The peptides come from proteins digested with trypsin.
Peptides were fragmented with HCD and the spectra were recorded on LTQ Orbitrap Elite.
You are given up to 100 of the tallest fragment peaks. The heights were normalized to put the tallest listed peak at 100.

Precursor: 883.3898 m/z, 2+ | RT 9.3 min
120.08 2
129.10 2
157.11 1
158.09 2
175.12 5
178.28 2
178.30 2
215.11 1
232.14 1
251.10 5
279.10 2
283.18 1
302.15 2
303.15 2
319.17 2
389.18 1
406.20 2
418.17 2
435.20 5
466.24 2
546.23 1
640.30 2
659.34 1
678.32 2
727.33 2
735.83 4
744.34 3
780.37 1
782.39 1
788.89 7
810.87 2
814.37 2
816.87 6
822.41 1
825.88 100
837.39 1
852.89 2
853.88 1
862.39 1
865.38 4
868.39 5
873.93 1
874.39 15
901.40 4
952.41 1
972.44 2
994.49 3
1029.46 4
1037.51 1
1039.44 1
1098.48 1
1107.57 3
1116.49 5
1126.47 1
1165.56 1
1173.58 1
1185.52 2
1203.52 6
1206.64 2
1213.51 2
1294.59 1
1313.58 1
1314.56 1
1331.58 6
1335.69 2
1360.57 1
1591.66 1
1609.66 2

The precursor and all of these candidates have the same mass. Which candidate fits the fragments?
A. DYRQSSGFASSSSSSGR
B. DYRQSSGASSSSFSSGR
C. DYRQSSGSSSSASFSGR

B (DYRQSSGASSSSFSSGR). b and y ion matches: 15 for A, 24 for B and 15 for C.

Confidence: 0.99
Identified fragments: 175.12: y1; 232.14: y2; 319.17: y3; 406.20: y4; 640.30: y6; 727.33: y7; 814.37: y8; 901.40: y9; 972.44: y10; 1029.46: y11; 1116.49: y12; 1203.52: y13; 1331.58: y14; 744.34: y15^2; 825.88: y16^2; 279.10: b2; 435.20: b3; 865.38: b8; 952.41: b9; 1039.44: b10; 1126.47: b11; 1213.51: b12; 1360.57: b13; 1591.66: b16; 157.11: y1-H2O; 158.09: y1-NH3; 215.11: y2-NH3; 302.15: y3-NH3; 389.18: y4-NH3; 1098.48: y12-H2O; 1185.52: y13-H2O; 1314.56: y14-NH3; 735.83: y15-NH3^2; 816.87: y16-H2O^2; 418.17: b3-NH3; 546.23: b4-NH3; 251.10: a2; 874.39: p-H2O^2; 120.08: imm. F